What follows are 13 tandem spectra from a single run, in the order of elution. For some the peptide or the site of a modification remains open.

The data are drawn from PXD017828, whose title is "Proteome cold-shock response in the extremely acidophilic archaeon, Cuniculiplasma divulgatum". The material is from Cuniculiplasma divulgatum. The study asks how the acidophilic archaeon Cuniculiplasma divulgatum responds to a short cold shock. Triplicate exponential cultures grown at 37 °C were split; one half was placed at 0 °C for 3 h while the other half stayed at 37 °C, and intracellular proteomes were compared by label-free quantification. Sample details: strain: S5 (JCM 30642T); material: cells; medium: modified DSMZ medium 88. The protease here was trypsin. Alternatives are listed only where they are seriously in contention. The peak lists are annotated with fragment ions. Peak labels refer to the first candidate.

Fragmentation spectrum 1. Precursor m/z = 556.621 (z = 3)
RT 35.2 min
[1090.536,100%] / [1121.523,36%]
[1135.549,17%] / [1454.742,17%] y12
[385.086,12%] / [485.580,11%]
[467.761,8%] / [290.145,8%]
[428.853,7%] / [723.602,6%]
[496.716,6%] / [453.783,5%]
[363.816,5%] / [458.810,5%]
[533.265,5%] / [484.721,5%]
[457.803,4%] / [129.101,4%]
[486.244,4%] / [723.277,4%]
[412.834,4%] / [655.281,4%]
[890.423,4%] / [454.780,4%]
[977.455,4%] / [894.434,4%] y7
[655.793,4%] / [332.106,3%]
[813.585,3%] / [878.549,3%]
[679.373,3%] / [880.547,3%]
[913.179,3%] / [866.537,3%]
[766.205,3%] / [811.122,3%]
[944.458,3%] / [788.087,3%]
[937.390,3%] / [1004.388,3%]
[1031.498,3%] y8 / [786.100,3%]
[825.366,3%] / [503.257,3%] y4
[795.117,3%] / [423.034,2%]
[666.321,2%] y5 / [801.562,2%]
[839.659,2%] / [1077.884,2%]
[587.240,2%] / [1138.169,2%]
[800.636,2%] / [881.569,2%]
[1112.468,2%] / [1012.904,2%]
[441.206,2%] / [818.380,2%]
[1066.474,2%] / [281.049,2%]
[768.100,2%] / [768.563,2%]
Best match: VNPPTKHEVYEAQR
ID confidence: highly likely, 90%
Bonds covered: 5 of 13

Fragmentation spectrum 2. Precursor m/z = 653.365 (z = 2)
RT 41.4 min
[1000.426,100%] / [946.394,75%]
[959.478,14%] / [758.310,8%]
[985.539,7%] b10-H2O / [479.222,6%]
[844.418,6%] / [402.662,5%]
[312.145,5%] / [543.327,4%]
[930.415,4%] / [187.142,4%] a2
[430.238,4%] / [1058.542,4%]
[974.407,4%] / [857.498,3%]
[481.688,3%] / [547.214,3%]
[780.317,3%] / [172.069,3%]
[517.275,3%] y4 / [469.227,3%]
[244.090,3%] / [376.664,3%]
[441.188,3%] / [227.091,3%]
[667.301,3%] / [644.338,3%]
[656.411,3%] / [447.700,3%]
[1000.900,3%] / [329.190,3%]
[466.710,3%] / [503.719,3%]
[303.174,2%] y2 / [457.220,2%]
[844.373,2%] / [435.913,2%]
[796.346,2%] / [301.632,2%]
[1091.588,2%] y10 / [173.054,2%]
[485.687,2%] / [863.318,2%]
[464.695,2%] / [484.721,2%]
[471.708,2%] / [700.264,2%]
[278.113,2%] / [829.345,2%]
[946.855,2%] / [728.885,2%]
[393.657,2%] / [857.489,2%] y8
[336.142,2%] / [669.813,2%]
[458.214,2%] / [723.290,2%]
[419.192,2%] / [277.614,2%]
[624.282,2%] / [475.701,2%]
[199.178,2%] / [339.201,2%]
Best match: LTPHGGIIVDQR
ID confidence: highly likely, 90%
Bonds covered: 4 of 11

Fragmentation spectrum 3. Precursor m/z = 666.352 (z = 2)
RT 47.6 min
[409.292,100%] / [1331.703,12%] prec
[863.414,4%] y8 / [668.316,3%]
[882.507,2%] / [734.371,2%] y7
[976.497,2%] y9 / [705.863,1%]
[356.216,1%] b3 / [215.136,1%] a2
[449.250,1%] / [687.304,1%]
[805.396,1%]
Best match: EILIEGNSVTEK
ID confidence: highly likely, 90%
Bonds covered: 3 of 11

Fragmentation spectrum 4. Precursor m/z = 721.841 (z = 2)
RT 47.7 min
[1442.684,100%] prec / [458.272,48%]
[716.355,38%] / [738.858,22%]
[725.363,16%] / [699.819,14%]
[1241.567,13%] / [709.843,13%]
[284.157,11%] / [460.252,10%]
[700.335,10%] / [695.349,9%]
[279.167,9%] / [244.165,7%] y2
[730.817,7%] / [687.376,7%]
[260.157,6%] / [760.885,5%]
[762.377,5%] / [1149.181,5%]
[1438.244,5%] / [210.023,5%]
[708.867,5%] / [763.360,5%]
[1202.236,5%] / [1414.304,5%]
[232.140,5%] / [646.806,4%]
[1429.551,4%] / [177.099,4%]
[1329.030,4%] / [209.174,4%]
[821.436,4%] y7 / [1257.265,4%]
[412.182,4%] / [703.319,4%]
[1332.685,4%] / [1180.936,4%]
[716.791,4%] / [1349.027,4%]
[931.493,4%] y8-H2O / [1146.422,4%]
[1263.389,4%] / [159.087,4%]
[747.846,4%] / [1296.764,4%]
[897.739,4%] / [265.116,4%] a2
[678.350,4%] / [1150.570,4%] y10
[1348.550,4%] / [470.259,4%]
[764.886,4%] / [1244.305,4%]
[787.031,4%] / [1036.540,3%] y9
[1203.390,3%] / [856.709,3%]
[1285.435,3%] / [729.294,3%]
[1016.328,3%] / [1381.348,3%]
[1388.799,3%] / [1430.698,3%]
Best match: EYNSQVSYDIPK
ID confidence: highly likely, 90%
Bonds covered: 4 of 11

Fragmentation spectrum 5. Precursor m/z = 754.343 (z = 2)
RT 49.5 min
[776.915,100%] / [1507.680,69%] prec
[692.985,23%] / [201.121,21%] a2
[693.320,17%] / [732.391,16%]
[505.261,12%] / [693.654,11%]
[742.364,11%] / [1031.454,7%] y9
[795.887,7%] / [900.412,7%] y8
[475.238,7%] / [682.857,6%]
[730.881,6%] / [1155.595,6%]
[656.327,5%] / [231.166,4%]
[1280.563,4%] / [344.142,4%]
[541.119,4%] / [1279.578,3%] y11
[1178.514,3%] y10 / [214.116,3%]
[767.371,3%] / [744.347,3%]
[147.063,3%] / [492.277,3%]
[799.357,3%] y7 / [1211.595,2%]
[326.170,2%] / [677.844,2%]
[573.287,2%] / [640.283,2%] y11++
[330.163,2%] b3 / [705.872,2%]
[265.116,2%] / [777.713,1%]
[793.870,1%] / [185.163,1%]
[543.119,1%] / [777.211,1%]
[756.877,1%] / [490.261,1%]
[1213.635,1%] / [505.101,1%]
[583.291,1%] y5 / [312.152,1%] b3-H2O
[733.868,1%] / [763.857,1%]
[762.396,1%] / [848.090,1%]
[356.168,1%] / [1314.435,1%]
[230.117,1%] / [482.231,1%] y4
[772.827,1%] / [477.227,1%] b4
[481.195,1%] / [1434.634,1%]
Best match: VETFMTESTYSGR
ID confidence: highly likely, 90%
Bonds covered: 7 of 12

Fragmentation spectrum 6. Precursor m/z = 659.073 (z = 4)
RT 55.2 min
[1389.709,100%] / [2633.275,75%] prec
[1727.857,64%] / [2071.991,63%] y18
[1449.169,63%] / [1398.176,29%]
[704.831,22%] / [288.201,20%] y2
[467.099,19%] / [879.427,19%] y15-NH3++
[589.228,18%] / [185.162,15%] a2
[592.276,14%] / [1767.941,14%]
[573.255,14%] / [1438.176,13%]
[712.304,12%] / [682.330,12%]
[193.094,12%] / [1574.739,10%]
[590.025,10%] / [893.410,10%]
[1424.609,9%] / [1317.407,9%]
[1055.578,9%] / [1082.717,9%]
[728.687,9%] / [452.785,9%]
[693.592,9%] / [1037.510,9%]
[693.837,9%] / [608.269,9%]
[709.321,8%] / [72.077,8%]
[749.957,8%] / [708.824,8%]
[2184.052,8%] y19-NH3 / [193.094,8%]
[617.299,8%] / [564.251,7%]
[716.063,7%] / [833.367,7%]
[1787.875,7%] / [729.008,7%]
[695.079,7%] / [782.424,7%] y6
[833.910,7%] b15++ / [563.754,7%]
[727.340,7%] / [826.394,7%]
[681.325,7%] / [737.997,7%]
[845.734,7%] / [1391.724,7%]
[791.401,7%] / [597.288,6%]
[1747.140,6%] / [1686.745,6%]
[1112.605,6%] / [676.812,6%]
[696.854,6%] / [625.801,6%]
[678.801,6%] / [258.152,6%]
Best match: VLGYEPEAAHHEVSFGQHEIDLR
ID confidence: about even, 60%

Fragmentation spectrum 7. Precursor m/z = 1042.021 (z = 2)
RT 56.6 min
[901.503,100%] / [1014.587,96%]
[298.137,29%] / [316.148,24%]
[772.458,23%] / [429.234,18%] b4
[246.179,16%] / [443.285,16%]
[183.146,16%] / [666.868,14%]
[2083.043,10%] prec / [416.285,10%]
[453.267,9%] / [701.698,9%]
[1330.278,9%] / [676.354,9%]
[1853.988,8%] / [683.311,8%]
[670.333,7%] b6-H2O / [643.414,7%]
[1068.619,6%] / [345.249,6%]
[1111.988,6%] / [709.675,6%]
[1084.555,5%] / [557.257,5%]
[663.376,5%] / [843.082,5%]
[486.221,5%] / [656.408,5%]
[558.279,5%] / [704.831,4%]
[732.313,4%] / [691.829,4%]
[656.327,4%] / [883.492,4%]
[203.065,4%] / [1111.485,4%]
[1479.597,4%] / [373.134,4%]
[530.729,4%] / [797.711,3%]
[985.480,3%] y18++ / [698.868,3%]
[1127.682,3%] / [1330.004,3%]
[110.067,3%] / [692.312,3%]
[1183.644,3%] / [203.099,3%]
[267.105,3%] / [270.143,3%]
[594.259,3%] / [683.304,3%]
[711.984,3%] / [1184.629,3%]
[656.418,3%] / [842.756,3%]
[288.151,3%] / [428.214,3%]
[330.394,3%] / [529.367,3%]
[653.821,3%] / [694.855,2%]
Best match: ITDVMQGVVYGTQTSEINK
ID confidence: about even, 60%

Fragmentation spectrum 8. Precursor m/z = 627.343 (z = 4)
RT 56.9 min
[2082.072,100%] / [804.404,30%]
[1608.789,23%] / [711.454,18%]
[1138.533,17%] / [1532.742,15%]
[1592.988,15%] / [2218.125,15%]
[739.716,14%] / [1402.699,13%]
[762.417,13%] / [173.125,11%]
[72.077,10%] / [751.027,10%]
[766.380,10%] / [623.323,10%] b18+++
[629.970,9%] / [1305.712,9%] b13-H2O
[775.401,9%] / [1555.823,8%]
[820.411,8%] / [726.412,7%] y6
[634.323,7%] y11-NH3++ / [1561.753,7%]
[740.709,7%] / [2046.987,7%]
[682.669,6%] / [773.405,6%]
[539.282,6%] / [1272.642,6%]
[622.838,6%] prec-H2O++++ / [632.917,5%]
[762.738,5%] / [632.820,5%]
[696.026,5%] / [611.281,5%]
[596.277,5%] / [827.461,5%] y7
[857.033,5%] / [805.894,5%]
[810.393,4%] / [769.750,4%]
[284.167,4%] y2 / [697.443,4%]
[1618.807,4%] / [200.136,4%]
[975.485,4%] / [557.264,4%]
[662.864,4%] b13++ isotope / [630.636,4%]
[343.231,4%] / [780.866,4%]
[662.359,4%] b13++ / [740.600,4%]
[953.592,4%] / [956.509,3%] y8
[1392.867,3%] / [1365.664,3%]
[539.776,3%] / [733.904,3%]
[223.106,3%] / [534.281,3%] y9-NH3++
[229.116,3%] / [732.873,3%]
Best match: KGDDIKPGQILGTVQETSLIEHK
ID confidence: highly likely, 90%
Bonds covered: 6 of 22

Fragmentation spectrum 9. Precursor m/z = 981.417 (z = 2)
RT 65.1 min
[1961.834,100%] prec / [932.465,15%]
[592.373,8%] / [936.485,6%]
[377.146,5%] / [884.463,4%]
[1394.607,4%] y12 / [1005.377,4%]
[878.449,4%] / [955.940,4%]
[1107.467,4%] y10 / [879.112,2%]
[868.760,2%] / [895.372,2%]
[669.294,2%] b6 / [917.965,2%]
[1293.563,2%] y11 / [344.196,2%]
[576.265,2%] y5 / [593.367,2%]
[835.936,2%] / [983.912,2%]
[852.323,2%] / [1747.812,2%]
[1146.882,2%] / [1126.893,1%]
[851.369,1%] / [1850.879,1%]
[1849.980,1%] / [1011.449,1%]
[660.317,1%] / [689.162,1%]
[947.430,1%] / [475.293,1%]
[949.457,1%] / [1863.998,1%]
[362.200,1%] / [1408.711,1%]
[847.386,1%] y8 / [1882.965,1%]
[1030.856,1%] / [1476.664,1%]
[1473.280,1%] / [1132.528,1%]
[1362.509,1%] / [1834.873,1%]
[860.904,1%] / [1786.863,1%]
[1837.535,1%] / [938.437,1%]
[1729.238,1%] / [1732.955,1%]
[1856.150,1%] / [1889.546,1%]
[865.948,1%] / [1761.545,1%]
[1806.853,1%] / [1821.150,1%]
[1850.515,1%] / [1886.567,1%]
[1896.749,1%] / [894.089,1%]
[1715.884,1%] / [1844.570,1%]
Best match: GYEAFTWMEGDVGDQEK
ID confidence: highly likely, 90%
Bonds covered: 5 of 16

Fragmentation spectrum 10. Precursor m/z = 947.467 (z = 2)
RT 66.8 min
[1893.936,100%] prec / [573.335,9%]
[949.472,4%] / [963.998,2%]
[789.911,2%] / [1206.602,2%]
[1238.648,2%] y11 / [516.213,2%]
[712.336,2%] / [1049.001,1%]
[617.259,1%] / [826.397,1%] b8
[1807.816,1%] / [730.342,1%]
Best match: SNDPELGIDQYGTMLLK
ID confidence: about even, 60%

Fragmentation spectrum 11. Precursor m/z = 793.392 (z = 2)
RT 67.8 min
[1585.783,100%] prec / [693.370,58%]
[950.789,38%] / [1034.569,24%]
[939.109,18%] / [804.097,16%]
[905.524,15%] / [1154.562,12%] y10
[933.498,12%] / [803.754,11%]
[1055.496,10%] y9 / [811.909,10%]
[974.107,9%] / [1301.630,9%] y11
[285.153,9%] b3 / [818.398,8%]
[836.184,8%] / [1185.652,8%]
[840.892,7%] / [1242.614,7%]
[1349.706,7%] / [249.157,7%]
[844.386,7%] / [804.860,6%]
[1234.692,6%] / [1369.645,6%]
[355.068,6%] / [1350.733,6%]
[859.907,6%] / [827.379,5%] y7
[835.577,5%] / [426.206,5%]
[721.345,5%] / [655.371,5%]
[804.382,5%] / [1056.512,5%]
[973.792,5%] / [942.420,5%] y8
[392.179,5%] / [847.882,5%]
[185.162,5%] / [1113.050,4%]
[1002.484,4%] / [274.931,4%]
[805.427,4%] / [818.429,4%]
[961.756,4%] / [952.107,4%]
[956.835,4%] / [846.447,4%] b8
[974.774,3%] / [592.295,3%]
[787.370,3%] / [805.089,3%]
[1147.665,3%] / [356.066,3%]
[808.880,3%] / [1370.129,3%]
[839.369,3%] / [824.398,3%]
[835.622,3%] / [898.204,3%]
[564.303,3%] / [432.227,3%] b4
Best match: NGLFVIDSFTDTEK
ID confidence: highly likely, 90%
Bonds covered: 6 of 13

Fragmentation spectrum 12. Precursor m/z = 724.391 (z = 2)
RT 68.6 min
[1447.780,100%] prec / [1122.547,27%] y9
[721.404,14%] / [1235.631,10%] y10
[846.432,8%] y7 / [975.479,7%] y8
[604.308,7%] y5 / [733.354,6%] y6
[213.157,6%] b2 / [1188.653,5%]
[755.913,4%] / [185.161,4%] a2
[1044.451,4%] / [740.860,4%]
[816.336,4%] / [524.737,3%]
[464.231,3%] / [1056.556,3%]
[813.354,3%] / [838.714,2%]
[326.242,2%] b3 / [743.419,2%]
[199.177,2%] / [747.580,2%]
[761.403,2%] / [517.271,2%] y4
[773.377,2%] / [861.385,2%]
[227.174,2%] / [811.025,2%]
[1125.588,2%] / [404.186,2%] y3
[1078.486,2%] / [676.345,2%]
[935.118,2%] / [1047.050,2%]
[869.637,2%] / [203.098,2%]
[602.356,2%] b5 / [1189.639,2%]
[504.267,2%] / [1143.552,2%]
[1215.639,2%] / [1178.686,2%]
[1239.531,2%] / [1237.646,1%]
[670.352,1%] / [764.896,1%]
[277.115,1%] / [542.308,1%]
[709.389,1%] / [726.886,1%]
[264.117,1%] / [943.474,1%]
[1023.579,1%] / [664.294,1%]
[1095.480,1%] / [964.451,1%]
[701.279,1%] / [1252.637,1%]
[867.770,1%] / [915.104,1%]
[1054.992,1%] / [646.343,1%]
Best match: VLIFELESINDR
ID confidence: almost certain, 99%
Bonds covered: 8 of 11

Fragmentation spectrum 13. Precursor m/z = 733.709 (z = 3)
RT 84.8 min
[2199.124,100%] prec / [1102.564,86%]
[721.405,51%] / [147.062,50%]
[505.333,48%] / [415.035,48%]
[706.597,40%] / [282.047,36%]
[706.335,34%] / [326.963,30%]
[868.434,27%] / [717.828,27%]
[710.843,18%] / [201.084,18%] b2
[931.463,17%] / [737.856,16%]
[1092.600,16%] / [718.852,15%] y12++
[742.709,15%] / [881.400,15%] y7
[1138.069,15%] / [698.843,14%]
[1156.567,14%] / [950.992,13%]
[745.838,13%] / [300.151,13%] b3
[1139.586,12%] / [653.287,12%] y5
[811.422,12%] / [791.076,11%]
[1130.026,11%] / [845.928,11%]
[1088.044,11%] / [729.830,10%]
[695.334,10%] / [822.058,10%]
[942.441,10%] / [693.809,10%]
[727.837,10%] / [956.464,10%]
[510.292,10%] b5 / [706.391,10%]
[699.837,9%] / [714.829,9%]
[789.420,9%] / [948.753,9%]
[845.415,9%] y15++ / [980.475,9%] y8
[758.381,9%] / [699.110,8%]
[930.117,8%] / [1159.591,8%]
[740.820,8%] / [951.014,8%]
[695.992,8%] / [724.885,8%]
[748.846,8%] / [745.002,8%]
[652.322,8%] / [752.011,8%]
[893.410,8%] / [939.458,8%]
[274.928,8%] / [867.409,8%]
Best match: AEVPLPVGIVDEVEVDFDTR
ID confidence: highly likely, 90%
Bonds covered: 7 of 19